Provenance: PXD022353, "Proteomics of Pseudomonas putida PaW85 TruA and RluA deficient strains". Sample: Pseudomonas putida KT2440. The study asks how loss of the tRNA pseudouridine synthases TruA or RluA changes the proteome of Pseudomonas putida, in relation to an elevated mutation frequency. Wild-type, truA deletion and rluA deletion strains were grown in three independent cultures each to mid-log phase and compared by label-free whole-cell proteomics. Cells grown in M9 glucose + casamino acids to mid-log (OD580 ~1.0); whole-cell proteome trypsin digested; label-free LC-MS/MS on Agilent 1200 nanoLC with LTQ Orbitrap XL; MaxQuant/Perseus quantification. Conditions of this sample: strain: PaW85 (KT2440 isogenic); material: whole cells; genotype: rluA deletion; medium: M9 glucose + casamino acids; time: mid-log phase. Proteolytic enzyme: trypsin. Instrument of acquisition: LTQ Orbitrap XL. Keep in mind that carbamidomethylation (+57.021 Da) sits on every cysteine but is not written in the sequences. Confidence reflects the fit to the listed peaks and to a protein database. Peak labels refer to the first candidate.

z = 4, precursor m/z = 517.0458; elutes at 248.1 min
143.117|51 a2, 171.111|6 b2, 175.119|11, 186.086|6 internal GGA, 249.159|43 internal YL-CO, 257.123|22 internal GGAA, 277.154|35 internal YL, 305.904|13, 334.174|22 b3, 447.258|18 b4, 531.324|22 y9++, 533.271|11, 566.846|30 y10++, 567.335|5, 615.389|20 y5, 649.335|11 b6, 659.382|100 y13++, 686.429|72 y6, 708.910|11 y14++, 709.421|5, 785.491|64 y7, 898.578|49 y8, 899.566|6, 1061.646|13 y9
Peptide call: AVYLMAVGGAAYLVAQAIRK
Probability: 0.99
Also possible: none close
Modifications: none; Molecular formula: C95H157N25O24S; Monoisotopic mass: 2064.1554 Da; Error: -0.6 ppm; Share of listed intensity explained: 92%; Bond coverage: 11 of 19; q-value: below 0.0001; Protein: Fumarate hydratase class I (PP_0897, Q88PF3); Protein positions: 432-451; Protein's organism: Pseudomonas putida; Measured neutral mass: 2064.154 Da; Stretches of unproven order: A1-V2, M5-A6, G8-A10, Q16-K20